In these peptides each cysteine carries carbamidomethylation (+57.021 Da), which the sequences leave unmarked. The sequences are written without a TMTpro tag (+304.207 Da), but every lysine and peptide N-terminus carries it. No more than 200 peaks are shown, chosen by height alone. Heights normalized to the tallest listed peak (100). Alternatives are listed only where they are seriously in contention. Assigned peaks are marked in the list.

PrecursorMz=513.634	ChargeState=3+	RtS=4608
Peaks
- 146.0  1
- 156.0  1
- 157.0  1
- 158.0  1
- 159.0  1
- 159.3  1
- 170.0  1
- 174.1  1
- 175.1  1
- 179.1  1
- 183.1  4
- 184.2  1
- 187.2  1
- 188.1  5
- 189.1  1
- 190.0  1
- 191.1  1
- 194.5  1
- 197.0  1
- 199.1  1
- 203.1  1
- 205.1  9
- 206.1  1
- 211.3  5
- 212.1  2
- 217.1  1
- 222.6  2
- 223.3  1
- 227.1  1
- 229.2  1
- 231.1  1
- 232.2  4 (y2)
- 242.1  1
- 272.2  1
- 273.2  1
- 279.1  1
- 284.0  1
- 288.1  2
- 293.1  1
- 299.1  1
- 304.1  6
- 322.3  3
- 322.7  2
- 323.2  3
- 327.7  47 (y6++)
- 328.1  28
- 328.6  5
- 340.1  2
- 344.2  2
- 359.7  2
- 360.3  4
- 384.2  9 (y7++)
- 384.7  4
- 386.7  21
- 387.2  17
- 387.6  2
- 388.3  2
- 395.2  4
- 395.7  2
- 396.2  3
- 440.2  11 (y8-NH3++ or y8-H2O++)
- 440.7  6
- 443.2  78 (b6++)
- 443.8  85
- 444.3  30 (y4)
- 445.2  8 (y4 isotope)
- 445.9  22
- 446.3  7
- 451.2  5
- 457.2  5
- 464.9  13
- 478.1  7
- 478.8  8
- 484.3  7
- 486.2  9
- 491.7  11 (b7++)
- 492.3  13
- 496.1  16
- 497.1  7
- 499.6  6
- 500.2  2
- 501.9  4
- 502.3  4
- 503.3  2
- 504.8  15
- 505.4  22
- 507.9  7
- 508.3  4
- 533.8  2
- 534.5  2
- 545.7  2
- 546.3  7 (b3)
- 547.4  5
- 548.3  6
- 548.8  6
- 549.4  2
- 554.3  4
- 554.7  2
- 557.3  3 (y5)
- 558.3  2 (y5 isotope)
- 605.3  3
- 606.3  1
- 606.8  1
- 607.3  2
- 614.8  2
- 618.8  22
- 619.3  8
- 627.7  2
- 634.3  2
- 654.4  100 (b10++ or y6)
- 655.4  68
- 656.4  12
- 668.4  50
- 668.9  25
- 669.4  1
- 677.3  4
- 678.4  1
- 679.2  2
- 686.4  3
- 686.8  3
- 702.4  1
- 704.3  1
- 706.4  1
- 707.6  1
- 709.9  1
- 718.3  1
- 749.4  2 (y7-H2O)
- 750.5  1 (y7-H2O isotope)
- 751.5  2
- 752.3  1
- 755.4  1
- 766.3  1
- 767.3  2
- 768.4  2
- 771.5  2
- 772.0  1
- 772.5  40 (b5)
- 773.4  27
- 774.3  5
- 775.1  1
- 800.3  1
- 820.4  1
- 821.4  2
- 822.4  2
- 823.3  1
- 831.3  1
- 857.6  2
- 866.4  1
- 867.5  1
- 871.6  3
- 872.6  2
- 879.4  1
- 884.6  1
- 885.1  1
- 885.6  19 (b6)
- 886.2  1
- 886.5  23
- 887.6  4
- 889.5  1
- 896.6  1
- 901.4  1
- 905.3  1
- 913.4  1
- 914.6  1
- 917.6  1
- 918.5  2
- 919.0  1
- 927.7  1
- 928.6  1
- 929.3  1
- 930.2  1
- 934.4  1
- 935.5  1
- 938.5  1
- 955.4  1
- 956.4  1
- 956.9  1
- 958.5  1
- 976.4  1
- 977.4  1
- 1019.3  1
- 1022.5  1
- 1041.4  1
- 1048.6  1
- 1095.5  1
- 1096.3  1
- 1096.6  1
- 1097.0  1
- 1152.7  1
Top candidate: LAGPELPLPDGR
Match probability: 0.99
Formula: C63[13C]7H116N16[15N]2O20
Intensity explained: 32%
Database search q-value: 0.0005
Protein: Siderophore synthetase superfamily, group A, Siderophore synthetase large component, acetyltransferase (KY5_5927, A0A291QHM7)
Location: 320-331
Observed mass: 1537.880 Da
Order not shown by the fragments: L1-G3, P4-E5, P9-D10, G11-R12

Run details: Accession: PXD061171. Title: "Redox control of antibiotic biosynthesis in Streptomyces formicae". Taxon: Streptomyces formicae. Experimental condition: material: whole-cell biomass; medium: SFM agar; time: 5 days growth. Protein digestion was performed with trypsin. Data were collected with CID fragmentation on Orbitrap Eclipse. Low-resolution MS/MS; allow 0.5 m/z on fragment masses.